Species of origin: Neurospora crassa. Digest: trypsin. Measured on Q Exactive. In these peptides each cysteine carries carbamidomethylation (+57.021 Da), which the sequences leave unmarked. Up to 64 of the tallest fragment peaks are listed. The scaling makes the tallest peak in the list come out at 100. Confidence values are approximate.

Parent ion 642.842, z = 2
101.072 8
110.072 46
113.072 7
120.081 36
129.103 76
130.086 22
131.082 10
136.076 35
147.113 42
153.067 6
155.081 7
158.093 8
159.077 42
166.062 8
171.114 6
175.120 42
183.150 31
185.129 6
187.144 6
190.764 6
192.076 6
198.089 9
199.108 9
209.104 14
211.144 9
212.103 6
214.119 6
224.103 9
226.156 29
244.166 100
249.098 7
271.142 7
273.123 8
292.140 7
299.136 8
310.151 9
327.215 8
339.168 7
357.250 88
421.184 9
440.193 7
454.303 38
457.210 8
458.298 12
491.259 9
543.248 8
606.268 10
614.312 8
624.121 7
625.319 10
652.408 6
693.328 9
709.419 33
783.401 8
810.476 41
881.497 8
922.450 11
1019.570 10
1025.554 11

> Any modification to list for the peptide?
Nope.

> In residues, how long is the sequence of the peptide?
The peptide has 14 residues.

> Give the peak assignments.
244.166 is y2, 357.250 is y3, 129.103 is y1-18, 147.113 is y1, 159.077 is b2, 810.476 is y8, 454.303 is y4, 709.419 is y7, 183.150 is int(PL-28), 226.156 is y2-18, 130.086 is y1-17, 1025.554 is y11, 131.082 is a2, 199.108 is int(PT), 211.144 is int(PL), 299.136 is b4-18, 881.497 is y9, 457.210 is b6-18, 155.081 is int(GP), 652.408 is y6, 171.114 is int(PT-28)

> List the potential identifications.
TGTGSATGPTPLPK, 99%